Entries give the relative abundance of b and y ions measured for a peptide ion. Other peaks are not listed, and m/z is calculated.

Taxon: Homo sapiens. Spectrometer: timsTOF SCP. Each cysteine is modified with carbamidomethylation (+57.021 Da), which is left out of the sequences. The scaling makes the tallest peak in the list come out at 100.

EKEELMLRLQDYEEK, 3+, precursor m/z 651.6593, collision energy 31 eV
(848.417, 100.00) y13^2
(662.832, 89.16) y10^2
(719.374, 71.14) y11^2
(568.261, 69.09) y4
(462.719, 66.99) y7^2
(571.816, 63.38) b9^2
(903.933, 60.30) b14^2
(783.895, 59.81) y12^2
(540.770, 54.64) y8^2
(387.187, 48.97) b3
(276.155, 48.46) y2
(629.314, 47.95) b5
(516.230, 46.90) b4
(405.198, 45.36) y3
(839.411, 42.77) b13^2
(811.347, 42.26) y6
(683.288, 36.60) y5
(924.431, 29.91) y7
(693.358, 29.37) b11^2
(597.312, 27.32) y9^2
(760.355, 19.59) b6
(515.273, 10.83) b8^2

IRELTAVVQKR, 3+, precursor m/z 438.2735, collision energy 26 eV
(530.341, 100.00) y4
(684.404, 74.46) b6
(700.446, 59.86) y6
(431.272, 57.47) y3
(342.706, 56.54) b6^2
(265.674, 44.38) y4^2
(315.208, 41.94) y5^2
(303.214, 38.60) y2
(307.187, 36.77) b5^2
(783.472, 34.35) b7
(613.367, 30.69) b5
(801.494, 23.71) y7
(629.409, 21.58) y5
(882.541, 18.54) b8
(399.235, 17.32) b3
(512.319, 14.59) b4

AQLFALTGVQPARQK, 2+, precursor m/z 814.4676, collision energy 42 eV
(599.362, 100.00) y5
(460.255, 61.57) b4
(745.424, 54.79) b7
(431.272, 50.29) y3
(531.293, 48.58) b5
(727.421, 43.51) y6
(1097.643, 42.94) y10
(313.187, 40.11) b3
(1168.680, 37.84) y11
(901.514, 32.76) b9
(984.559, 32.76) y9
(1353.764, 32.20) b13
(644.377, 29.37) b6
(802.446, 18.08) b8
(883.511, 6.21) y8

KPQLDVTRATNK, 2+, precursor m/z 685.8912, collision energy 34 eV
(1017.569, 100.00) y9
(789.458, 79.79) y7
(433.241, 76.90) y4
(582.325, 72.12) b5
(782.441, 40.38) b7
(690.389, 35.57) y6
(681.393, 19.23) b6

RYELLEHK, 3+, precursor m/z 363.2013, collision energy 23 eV
(320.172, 100.00) b2
(449.214, 41.16) b3
(562.298, 33.47) b4
(413.214, 31.54) y3
(526.298, 28.86) y4
(639.382, 24.61) y5

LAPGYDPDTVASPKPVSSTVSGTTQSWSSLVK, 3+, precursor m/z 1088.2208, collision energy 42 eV
(942.473, 100.00) b19^2
(446.297, 72.31) y4
(925.978, 62.89) y18^2
(1323.685, 62.26) y26^2
(1082.068, 59.13) y21^2
(617.293, 28.93) b6
(282.181, 12.57) b3

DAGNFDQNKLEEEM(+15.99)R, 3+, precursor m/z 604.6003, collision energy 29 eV
(813.365, 100.00) y13^2
(505.204, 60.69) b5
(709.282, 60.69) y5
(654.298, 52.83) y10^2
(451.197, 51.12) y3
(727.833, 44.38) y11^2
(784.854, 41.58) y12^2
(1103.512, 16.86) b10
(862.333, 12.93) b8

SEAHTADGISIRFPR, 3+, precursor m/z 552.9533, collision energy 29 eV
(616.841, 100.00) y11^2
(425.178, 78.91) b4
(720.889, 67.82) y13^2
(344.716, 64.31) y5^2
(473.285, 61.82) y8^2
(685.370, 46.24) y12^2
(530.799, 45.21) y9^2
(688.425, 42.21) y5
(566.317, 35.67) y10^2
(712.290, 32.67) b7
(769.311, 29.15) b8
(945.563, 29.15) y8
(526.226, 4.52) b5
(969.427, 4.52) b10